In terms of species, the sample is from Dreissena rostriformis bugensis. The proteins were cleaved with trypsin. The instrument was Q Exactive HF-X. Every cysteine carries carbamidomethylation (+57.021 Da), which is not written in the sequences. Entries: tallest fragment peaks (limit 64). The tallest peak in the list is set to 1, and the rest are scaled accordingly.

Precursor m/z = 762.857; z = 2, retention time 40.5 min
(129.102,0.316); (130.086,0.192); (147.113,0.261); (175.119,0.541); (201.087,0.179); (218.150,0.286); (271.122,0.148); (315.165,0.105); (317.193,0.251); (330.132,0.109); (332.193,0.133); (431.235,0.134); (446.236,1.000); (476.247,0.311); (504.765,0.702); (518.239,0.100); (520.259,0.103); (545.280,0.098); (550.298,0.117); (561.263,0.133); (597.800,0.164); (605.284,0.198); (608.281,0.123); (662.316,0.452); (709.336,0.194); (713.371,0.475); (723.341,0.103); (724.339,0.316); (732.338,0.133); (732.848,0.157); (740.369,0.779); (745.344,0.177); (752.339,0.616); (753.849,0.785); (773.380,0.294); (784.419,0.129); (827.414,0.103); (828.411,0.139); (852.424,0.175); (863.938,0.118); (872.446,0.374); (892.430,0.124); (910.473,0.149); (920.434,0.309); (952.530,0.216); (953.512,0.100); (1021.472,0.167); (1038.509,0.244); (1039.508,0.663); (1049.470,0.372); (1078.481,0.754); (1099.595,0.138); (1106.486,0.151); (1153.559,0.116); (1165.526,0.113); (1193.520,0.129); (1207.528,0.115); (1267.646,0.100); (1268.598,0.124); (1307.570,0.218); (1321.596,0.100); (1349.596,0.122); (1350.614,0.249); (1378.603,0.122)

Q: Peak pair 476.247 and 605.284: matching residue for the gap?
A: The separation is 129.037, consistent with glutamate (E) at residue mass 129.043.

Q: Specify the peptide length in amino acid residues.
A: 14 residues long.

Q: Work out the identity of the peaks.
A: y1 +K (147.113), y2 +A (218.150), y3 +N (332.193), y5 +GS (476.247), y6 +E (605.284), y8 +PA (773.380), b4 (518.239), b6 +SF (752.339), b8 +PA (920.434), b9 +E (1049.470), b10 +G (1106.486), b11 +S (1193.520), b12 +N (1307.570), b13 +A (1378.603), y1-H2O (129.102), y1-NH3 (130.086), y3-NH3 (315.165), b2-NH3 (271.122), a8 (892.430), a9 (1021.472), a11 (1165.526), a13 (1350.614), precursor-H2O++ (753.849)

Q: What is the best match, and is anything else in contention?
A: {"MRTESFPAEGSNAK": "confident, 99%"}

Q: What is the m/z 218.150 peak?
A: m/z 218.150 represents y2, namely the last 2 residues (AK), charge 1+.

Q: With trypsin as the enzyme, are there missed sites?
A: 1: after R2.

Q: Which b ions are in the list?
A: b4, b6, b8, b9, b10, b11, b12 and b13.

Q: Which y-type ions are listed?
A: y1, y2, y3, y5, y6 and y8.